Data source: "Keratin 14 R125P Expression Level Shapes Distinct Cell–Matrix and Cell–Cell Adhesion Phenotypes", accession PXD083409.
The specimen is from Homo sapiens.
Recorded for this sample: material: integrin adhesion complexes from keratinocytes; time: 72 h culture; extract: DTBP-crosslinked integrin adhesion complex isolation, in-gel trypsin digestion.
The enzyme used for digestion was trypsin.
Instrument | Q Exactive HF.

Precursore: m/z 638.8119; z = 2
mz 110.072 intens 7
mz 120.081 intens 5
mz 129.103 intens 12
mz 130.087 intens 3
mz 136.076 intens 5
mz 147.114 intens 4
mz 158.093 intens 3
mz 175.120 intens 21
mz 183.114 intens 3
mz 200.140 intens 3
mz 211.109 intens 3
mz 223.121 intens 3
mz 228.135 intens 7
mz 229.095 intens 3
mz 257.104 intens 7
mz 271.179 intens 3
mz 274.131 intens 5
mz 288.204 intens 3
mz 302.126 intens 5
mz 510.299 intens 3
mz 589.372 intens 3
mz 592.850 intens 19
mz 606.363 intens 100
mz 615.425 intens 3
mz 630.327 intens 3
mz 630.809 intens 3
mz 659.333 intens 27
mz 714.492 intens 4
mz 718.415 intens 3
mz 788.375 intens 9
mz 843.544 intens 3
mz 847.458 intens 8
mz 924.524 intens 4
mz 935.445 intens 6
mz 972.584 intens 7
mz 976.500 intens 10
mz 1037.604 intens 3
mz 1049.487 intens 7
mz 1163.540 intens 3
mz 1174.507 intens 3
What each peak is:
120.081	Imm-F
158.093	y1-NH3
175.120	y1
200.140	a2
211.109	b2-NH3
228.135	b2
271.179	y2-NH3
288.204	y2
659.333	y5
788.375	y6
935.445	y7
1049.487	y8
1163.540	y9
ID: INNFEPNC[Carbamidomethyl]LR
Match confidence: confident
Could also be: none close
PTMs: carbamidomethylation on C8
Molecular formula: C54H85N17O17S
Error: +4.9 ppm
Organism: Homo sapiens
Precursor neutral mass: 1275.609 Da
Residues whose order the peaks leave open: P6-C8